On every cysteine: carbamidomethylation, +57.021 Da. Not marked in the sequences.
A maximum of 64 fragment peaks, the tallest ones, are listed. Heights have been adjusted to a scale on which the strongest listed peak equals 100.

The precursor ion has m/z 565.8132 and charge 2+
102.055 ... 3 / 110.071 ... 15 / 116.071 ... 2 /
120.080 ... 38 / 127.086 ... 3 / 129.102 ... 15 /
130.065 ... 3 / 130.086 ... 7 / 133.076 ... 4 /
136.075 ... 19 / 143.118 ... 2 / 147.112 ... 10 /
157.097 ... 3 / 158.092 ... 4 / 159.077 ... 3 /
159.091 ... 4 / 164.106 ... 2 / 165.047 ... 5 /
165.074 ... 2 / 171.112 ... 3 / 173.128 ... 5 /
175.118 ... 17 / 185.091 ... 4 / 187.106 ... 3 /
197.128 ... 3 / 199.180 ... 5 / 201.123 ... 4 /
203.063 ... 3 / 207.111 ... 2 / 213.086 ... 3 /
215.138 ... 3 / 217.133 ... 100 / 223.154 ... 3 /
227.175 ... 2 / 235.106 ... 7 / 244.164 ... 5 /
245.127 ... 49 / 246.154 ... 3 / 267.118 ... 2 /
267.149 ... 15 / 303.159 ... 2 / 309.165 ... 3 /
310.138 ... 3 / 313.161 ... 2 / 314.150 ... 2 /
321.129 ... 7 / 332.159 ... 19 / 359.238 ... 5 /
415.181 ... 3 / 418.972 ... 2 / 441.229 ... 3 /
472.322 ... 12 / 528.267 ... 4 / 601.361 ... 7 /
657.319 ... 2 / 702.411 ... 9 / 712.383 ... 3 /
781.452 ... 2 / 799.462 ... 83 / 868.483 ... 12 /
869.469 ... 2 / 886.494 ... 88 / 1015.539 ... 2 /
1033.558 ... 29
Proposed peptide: PFSPTELIAR
Probability correct: 99%
Precursor error: -1.2 ppm | Order not fixed by the main ion series: none
Annotated peaks:
102.055	imm(E)
120.080	imm(F)
157.097	internal-SP-CO
158.092	y1-NH3
175.118	y1
185.091	internal-SP
199.180	internal-LI-CO
207.111	internal-FS-CO
217.133	a2
227.175	internal-LI
235.106	internal-FS
245.127	b2
246.154	y2
314.150	b3-H2O
332.159	b3
359.238	y3
415.181	internal-SPTE
441.229	internal-PTEL
472.322	y4
601.361	y5
702.411	y6
781.452	y7-H2O
799.462	y7
868.483	y8-H2O
869.469	y8-NH3
886.494	y8
1033.558	y9

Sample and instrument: Protease: trypsin. Acquisition was done on Q Exactive. Peaks come from MaxQuant's processed lists, in which most multiply charged fragments are given as 1+.